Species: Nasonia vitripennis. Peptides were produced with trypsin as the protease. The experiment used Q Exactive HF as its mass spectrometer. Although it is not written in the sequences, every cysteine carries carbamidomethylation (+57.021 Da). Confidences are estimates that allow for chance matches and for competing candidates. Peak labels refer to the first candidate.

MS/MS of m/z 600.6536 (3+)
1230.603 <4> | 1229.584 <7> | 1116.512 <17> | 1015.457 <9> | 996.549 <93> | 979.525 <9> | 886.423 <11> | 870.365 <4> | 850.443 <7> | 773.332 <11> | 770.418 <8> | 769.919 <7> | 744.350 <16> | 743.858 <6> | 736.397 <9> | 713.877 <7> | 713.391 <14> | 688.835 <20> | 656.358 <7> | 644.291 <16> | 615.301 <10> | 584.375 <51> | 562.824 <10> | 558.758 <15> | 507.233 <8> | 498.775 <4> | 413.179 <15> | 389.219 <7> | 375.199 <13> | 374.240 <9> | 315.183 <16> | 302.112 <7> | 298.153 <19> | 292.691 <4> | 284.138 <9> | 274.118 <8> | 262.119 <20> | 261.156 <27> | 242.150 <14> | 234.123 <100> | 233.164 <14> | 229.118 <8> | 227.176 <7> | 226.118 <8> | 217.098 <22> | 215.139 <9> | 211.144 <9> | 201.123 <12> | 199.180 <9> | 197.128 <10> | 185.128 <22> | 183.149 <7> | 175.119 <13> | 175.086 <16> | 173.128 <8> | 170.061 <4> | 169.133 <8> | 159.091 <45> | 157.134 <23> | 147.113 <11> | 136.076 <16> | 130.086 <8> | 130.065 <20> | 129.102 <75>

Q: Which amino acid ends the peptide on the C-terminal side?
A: K, lysine.

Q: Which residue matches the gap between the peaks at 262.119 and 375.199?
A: gap=113.080; residue=leucine or isoleucine (L/I); residue mass=113.084

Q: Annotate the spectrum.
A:
* 147.11 = y1+ +K
* 261.16 = y2+ +N
* 374.24 = y3+ +L
* 584.38 = y5+ +PL
* 292.69 = y5++
* 996.55 = y8+ +PWE
* 498.78 = y8++
* 562.82 = y9++ +K
* 769.92 = y12++ +LDW
* 262.12 = b2+ +NF
* 375.20 = b3+ +L
* 129.10 = y1-H2O+
* 130.09 = y1-NH3+
* 979.53 = y8-NH3+
* 234.12 = a2+
* 183.15 = int PL-CO
* 199.18 = int LL-CO
* 201.12 = int LD-CO
* 211.14 = int PL
* 227.18 = int LL
* 229.12 = int LD
* 274.12 = int DW-CO
* 284.14 = int PW
* 302.11 = int DW
* 315.18 = int WK
* 413.18 = int PWE
* 736.40 = int PWEPLL
* 159.09 = imm(W)
* 770.42 = y12++ M+1

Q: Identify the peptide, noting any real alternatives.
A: NFLDWKPWEPLLNK (high, 99%)

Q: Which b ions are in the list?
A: b2 and b3.

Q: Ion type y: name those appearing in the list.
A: y1, y2, y3, y5, y8, y9 and y12.